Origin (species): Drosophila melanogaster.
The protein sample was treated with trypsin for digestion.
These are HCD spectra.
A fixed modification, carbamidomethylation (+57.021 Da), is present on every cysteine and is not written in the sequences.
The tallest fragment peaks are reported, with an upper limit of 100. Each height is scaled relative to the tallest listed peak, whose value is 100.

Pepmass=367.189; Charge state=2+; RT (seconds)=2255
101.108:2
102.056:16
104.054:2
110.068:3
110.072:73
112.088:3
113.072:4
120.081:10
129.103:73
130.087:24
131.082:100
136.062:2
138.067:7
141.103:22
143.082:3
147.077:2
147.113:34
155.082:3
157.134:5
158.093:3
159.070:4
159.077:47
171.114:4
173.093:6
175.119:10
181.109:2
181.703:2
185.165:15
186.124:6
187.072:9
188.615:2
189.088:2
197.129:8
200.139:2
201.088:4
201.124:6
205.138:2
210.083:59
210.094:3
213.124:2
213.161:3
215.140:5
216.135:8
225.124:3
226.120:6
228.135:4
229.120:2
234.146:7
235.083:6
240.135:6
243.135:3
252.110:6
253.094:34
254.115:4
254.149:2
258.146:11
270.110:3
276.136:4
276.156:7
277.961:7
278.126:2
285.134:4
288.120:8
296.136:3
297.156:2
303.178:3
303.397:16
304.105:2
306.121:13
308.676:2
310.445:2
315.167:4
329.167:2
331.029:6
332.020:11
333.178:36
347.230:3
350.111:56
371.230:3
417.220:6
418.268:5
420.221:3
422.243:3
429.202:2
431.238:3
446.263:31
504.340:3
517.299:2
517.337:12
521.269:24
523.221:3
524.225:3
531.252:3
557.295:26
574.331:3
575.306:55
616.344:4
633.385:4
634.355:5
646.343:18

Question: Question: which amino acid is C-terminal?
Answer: It is lysine (K).

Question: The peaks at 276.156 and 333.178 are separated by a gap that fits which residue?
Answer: The step is 57.022; glycine (G) has residue mass 57.021 and matches it.

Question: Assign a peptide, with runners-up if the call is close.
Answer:
  SAELGEK - 0.90

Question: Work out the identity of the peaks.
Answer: 147.113 -> y1; 276.156 -> y2; 333.178 -> y3; 446.263 -> y4; 575.306 -> y5; 646.343 -> y6; 159.077 -> b2; 288.120 -> b3; 129.103 -> y1-H2O; 130.087 -> y1-NH3; 258.146 -> y2-H2O; 315.167 -> y3-H2O; 557.295 -> y5-H2O; 270.110 -> b3-H2O; 131.082 -> a2; 429.202 -> int. ELGE; 101.108 -> imm(K); 102.056 -> imm(E)

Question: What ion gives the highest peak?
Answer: The annotation at m/z 131.082 is a2, which stands for the first 2 residues (SA), charge 1+, minus CO.

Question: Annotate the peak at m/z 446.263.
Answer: The peak at m/z 446.263 is assigned to y4, which represents the last 4 residues (LGEK), charge 1+.

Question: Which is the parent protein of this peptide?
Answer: RE66761p (Tom70, Q8MT29), residues 77 to 83.

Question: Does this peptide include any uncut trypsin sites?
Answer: No missed cleavages.